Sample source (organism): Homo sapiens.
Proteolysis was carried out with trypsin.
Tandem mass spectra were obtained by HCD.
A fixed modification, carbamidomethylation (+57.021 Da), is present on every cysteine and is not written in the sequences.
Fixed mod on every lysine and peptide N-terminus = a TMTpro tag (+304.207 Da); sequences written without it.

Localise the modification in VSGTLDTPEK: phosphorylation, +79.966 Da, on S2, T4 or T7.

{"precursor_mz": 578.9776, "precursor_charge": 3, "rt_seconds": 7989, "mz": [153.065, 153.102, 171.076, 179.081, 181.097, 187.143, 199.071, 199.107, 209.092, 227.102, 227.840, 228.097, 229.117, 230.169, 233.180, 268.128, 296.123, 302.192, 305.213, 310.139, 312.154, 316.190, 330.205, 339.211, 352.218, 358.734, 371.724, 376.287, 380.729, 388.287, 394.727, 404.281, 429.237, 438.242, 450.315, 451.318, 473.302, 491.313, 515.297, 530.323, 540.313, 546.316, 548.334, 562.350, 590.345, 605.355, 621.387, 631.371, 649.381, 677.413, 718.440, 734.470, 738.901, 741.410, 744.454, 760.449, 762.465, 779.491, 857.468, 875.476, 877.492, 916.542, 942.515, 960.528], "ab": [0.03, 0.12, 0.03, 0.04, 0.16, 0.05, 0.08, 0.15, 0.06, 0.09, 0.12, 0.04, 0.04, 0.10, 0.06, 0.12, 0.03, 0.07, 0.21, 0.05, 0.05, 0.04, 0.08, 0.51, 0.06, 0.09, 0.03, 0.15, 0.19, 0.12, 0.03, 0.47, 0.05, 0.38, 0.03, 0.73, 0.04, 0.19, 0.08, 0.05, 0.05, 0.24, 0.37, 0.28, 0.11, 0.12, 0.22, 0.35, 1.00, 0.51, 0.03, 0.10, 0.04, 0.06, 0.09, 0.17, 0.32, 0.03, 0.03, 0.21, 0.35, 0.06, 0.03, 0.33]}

So it is T7: VSGTLDT(ph)PEK. On the basis of b4 at 649.381, b5 at 762.465 and b6 at 877.492, the site that fits is T7, not T4. T7, not S2, is consistent with b3 at 548.334, b4 at 649.381 and b6 at 877.492.

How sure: secure, 99%
Annotated peaks: internal PE-CO 199.107 | internal PE-H2O 209.092 | internal PE 227.102 | internal LD 229.117 | tag ion 305.213 | y3-H2O++ 330.205 | y3++ 339.211 | a1 376.287 | y4-H3PO4++ 380.729 | b1 404.281 | y5-H3PO4++ 438.242 | y1 451.318 | b2-H2O 473.302 | b2 491.313 | b3-H2O 530.323 | precursor-H3PO4+++ 546.316 | b3 548.334 | y2-H2O 562.350 | a4 621.387 | b4-H2O 631.371 | b4 649.381 | y3 677.413 | a5 734.470 | b5-H2O 744.454 | y4-H3PO4 760.449 | b5 762.465 | y5-H3PO4 875.476 | b6 877.492 | b7-H3PO4 960.528